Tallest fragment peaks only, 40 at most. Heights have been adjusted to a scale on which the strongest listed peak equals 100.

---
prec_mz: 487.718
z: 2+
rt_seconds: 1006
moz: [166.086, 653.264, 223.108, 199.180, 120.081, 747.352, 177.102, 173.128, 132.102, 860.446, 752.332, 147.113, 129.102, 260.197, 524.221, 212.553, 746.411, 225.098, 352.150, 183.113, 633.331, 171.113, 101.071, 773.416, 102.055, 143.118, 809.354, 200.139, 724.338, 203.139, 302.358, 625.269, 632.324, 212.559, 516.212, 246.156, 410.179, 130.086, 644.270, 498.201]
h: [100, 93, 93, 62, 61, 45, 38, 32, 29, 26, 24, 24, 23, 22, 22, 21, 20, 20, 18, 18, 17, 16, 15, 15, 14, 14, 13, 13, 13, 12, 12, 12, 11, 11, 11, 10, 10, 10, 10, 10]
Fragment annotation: 166.086 is y1 +F; 223.108 is y2 +G; 225.098 is b2 +SH; 410.179 is b5 +GGA; 524.221 is b6 +N; 653.264 is b7 +E; 752.332 is b8 +V; 809.354 is b9 +G; 625.269 is a7; 724.338 is a8; 102.055 is immonium E; 120.081 is immonium F
Candidate peptides:
1) SHGGANEVGF - confident
Modifications: none | Calculated mass: 973.4254 Da | Share of listed intensity explained: 46% | Bond coverage: 6 of 9 | Measured neutral mass: 973.421 Da | Residues whose order the peaks leave open: S1-H2, G3-A5

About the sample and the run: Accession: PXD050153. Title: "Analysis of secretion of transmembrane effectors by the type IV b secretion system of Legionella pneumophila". Material from Legionella pneumophila was analysed. Enzyme used for proteolysis: trypsin. The mass spectrometer used was Q Exactive, with HCD as the fragmentation method.